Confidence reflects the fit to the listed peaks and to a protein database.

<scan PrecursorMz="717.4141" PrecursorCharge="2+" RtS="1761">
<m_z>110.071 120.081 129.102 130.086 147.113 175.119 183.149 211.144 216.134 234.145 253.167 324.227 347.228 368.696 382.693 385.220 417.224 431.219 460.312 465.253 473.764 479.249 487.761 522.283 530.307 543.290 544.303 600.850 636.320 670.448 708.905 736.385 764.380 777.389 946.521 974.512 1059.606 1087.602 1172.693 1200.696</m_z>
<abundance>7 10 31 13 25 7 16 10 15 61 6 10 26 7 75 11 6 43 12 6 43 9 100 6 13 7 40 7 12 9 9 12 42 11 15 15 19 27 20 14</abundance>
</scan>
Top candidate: IRDHNQPLLISK
Certainty: high, 99%
Alternatives: none in contention
Mods: none
Theoretical neutral mass: 1432.8150 Da
Mass error: -1.0 ppm
Intensity explained: 83%
Bonds covered: 9 of 11
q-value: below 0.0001
Protein: Protein piwi (piwi, Q9VKM1)
Taxon: Drosophila melanogaster
Observed mass: 1432.814 Da
Order taken from the database: I1-D3
Peak labels: 147.113 is y1; 234.145 is y2; 347.228 is y3; 460.312 is y4; 670.448 is y6; 385.220 is b3; 522.283 is b4; 636.320 is b5; 764.380 is b6; 382.693 is b6++; 431.219 is b7++; 974.512 is b8; 487.761 is b8++; 1087.602 is b9; 544.303 is b9++; 600.850 is b10++; 129.102 is y1-H2O; 130.086 is y1-NH3; 216.134 is y2-H2O; 253.167 is b2-NH3; 479.249 is b8-NH3++; 736.385 is a6; 946.521 is a8; 1059.606 is a9; 708.905 is precursor-NH3++; 183.149 is int(PL-CO); 211.144 is int(PL); 324.227 is int(PLL); 110.071 is imm. H

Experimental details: Taxon: Drosophila melanogaster. The proteins were cleaved with trypsin. The instrument in this experiment was Q Exactive; ions were fragmented by HCD.